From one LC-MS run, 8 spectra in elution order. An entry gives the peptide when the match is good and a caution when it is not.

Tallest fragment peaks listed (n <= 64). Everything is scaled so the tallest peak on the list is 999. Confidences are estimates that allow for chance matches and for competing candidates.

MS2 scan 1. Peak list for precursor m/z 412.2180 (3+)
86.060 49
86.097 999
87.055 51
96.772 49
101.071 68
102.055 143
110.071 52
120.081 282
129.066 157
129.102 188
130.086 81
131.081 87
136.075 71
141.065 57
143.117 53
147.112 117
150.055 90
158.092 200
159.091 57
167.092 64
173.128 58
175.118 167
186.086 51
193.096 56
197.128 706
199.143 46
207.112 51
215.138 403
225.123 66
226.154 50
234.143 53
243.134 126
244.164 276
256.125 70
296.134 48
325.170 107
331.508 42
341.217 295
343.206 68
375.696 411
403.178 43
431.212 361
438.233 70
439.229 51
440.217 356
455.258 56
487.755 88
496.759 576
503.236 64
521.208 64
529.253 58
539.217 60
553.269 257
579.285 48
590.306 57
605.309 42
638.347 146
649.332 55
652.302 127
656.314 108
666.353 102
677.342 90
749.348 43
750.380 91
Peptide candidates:
#1 EILETH(cam)NPPK | very likely
Assigned peaks:
86.097 immonium L/I
87.055 immonium N
102.055 a1+
110.071 immonium H
129.102 y1-H2O+
130.086 y1-NH3+
147.112 y1+
215.138 a2+
225.123 b2-H2O+
226.154 y2-H2O+
243.134 b2+
244.164 y2+
296.134 TH(cam) internal
325.170 y5++
331.508 y8+++
341.217 y3+
375.696 y6++
431.212 y7-H2O++
438.233 y4-NH3+
440.217 y7++
455.258 y4+
487.755 y8-H2O++
496.759 y8++
503.236 H(cam)NPP internal
539.217 ETH(cam)N internal
649.332 y5+
750.380 y6+

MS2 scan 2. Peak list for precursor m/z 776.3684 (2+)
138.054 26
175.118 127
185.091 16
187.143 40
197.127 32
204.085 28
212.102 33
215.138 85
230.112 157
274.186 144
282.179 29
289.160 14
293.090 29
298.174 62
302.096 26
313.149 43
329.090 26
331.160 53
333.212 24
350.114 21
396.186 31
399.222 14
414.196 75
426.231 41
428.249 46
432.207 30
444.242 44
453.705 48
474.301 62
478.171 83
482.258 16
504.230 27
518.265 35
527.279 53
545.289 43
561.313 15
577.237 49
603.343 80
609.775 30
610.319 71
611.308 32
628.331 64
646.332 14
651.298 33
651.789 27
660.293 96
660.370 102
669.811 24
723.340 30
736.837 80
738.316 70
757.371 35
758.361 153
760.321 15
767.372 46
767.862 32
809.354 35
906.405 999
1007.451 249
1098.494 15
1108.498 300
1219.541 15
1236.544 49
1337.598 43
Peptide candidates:
#1 LTTQTTPAGM(diox)SAANR | very likely
Assigned peaks:
175.118 y1+
187.143 a2+
197.127 b2-H2O+
212.102 TQ-H2O internal
215.138 b2+
230.112 TQ internal
289.160 y2+
298.174 b3-H2O+
313.149 TTQ-H2O internal
331.160 TTQ internal
426.231 b4-H2O+
432.207 TTQT internal
444.242 b4+
453.705 y9++
504.230 y10++
518.265 y5+
527.279 b5-H2O+
545.289 b5+
609.775 y12-H2O++
628.331 b6-H2O+
646.332 b6+
660.293 y13-H2O++
738.316 y7+
767.372 precursor-H2O++
767.862 precursor-NH3++
809.354 y8+
906.405 y9+
1007.451 y10+
1108.498 y11+
1219.541 y12-NH3+
1236.544 y12+
1337.598 y13+

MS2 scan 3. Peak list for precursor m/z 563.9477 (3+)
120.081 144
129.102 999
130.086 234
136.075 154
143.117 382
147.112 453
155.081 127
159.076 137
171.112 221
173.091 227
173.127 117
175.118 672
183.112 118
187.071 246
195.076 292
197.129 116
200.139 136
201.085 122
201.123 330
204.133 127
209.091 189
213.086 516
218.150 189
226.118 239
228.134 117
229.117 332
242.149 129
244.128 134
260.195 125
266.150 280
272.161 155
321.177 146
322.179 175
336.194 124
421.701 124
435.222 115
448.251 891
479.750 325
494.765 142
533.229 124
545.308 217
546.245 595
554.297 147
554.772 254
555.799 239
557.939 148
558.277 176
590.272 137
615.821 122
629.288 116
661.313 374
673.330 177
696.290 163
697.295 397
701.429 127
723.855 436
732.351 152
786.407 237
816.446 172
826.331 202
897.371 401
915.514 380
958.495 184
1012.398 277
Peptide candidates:
#1 DKTDIEAAK(cam)AAGDEAK | likely
#2 DKTDIE(cam)AAKAAGDEAK | long shot
Positional isomers that this scan does not fully resolve.
Assigned peaks (first sequence):
129.102 y1-H2O+
130.086 y1-NH3+
147.112 y1+
173.091 b3++
200.139 y2-H2O+
201.123 y2-NH3+
218.150 y2+
226.118 b2-H2O+
244.128 b2+
557.939 precursor-H2O+++
558.277 precursor-H2O+++ isotope
590.272 y6+
615.821 y12++
661.313 y7+
673.330 y13++
723.855 y14++

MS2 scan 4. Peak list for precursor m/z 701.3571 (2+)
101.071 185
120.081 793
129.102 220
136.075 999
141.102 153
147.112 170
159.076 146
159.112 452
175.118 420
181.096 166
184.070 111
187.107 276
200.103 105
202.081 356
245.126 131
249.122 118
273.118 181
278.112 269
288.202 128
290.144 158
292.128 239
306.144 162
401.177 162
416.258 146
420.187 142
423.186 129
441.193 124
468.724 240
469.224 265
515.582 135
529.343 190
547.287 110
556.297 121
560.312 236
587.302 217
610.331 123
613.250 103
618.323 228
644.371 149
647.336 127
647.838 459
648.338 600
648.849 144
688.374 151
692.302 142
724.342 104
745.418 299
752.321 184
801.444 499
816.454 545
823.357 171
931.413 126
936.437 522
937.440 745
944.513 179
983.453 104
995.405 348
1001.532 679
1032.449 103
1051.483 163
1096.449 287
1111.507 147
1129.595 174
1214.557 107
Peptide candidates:
#1 (cam)-SGAQGQATDIQIR | likely
Assigned peaks:
101.071 immonium Q
175.118 y1+
184.070 b2-H2O+
202.081 b2+
245.126 a3+
273.118 b3+
288.202 y2+
401.177 b4+
416.258 y3+
529.343 y4+
556.297 y10-H2O++
644.371 y5+
745.418 y6+
816.454 y7+
944.513 y8+
1001.532 y9+
1129.595 y10+

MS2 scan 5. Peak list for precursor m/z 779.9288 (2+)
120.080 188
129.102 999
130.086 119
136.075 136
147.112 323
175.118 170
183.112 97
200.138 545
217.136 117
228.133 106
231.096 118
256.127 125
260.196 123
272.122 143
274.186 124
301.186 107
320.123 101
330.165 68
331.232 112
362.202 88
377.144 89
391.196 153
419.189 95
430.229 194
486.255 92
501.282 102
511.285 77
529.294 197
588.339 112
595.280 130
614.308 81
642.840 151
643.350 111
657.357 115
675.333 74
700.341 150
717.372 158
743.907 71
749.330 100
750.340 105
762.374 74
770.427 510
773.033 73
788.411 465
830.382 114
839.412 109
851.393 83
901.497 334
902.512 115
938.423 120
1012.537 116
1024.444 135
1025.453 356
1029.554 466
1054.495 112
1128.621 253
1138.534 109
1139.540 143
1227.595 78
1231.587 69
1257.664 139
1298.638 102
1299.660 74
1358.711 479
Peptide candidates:
#1 AKTEVQIAEQEAIK with an M+1 precursor | near certain
Assigned peaks:
129.102 y1-H2O+
130.086 y1-NH3+
147.112 y1+
183.112 b2-NH3+
200.138 b2+
228.133 VQ internal
231.096 TE internal
260.196 y2+
301.186 b3+
330.165 TEV internal
331.232 y3+
430.229 b4+
511.285 b5-H2O+
529.294 b5+
588.339 y5+
614.308 b11++
657.357 b6+
700.341 y6-NH3+
717.372 y6+
743.907 y13++
770.427 b7+
788.411 y7+
901.497 y8+
1012.537 y9-NH3+
1029.554 y9+
1128.621 y10+
1257.664 y11+
1298.638 b12+
1358.711 y12+

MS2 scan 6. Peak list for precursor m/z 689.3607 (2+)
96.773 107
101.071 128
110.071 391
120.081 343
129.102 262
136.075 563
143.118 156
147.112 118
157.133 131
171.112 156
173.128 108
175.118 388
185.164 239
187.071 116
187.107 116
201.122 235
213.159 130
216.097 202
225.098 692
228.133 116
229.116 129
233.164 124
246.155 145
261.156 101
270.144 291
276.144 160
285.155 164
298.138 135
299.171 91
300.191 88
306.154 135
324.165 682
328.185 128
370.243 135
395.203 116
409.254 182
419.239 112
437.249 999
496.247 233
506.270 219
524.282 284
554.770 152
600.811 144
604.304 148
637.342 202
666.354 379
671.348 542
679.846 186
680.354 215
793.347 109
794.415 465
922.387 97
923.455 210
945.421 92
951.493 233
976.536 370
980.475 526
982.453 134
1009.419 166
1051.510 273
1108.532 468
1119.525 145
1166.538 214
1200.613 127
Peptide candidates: not identified

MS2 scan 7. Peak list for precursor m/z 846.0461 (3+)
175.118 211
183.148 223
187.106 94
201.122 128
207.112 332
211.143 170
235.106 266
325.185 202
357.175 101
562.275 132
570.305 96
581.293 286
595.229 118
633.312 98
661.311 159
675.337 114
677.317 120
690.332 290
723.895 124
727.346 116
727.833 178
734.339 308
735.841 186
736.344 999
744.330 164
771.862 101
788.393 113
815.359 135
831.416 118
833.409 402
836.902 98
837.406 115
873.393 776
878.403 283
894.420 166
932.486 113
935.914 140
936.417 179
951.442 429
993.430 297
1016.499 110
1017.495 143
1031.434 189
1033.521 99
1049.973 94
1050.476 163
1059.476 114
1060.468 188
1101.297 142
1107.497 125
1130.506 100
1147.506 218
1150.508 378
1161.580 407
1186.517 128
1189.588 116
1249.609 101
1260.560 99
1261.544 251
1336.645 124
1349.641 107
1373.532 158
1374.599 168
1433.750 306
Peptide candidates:
#1 YASNLDDGPDHGMPLGGFGAGC(cam)LGR with an M+2 precursor | near certain
Assigned peaks:
175.118 y1+
207.112 a2+
235.106 b2+
325.185 PLGG internal
562.275 y5+
581.293 y12++
633.312 y6+
690.332 y7+
837.406 y8+
878.403 y18++
894.420 y9+
935.914 y19++
936.417 y19++ isotope
951.442 y10+
993.430 y20++
1049.973 y21++
1050.476 y21++ isotope
1150.508 y23++
1161.580 y12+
1349.641 y14+
1373.532 b13+

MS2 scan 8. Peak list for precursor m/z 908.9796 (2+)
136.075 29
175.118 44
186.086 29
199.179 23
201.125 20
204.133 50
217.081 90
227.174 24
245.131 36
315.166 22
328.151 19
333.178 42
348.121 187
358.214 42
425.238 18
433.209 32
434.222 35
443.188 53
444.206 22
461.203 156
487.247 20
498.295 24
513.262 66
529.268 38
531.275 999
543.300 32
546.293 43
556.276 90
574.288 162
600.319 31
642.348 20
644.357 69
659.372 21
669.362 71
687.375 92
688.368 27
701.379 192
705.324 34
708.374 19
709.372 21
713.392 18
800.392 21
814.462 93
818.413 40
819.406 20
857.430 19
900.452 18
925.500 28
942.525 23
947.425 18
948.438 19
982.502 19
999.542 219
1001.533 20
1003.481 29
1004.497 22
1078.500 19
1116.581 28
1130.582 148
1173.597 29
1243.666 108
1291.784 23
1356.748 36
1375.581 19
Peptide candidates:
#1 SEMLLLMGQLGIPTEK(cam) | likely
#2 SEMLLLMGQLGIPTE(cam)K | long shot
Positional isomers that this scan does not fully resolve.
Assigned peaks (first sequence):
186.086 GQ internal
199.179 LL-CO internal
204.133 y1+
217.081 b2+
227.174 LL internal
245.131 ML internal
315.166 y2-H2O+
328.151 PTE internal
333.178 y2+
348.121 b3+
358.214 MLL internal
433.209 a4+
434.222 y3+
443.188 b4-H2O+
461.203 b4+
513.262 y4-H2O+
531.275 y4+
546.293 a5+
556.276 b5-H2O+
574.288 b5+
644.357 y5+
659.372 a6+
669.362 b6-H2O+
687.375 b6+
701.379 y6+
800.392 b7-H2O+
814.462 y7+
818.413 b7+
857.430 b8-H2O+
925.500 y8-NH3+
942.525 y8+
999.542 y9+
1003.481 b9+
1116.581 b10+
1130.582 y10+
1173.597 b11+
1243.666 y11+
1356.748 y12+

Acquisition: Recorded for this sample: organism: Synechococcus; treatment: cyanophage infection. Enzyme used for proteolysis: trypsin. Acquisition details: instrument Q Exactive, fragmentation HCD.